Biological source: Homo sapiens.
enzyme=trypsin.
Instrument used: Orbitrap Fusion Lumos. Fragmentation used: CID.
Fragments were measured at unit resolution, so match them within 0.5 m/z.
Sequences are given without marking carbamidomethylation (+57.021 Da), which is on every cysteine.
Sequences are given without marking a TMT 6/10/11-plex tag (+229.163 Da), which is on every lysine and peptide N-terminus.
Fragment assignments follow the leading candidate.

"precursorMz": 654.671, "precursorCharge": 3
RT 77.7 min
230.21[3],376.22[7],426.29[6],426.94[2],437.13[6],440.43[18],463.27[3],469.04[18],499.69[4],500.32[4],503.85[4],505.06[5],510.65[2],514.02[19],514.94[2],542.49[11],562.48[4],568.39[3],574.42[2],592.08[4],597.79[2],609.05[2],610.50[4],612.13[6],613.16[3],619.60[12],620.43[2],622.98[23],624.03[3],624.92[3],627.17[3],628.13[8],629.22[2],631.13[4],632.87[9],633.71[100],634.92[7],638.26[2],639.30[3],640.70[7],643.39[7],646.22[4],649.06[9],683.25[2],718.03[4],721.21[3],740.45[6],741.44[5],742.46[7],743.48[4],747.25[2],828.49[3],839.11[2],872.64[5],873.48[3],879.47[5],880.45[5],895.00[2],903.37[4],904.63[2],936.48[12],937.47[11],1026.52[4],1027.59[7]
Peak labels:
- 514.02: b(7)^2
- 440.43: b(6)^2
- 469.04: y(6)^2
- 936.48: y(6)
- 542.49: y(7)^2
- 649.06: precursor-H2O^3
- 742.46: b(5)
- 376.22: y(1)
- 740.45: y(4)
- 879.47: b(6)
- 743.48: b(5) M+1
- 1026.52: b(7)
- 683.25: y(3)
Proposed peptide: NPVSDHFPVGCM(ox)K
Match probability: 99%
Other possibilities: n/a
Modified residues: oxidation on M12
Calculated mass: 1960.9905 Da
Intensity explained: 27%
Backbone bonds with an ion: 6 of 12
Species: Homo sapiens
Order not shown by the fragments: N1-D5, P8-V9, C11-M12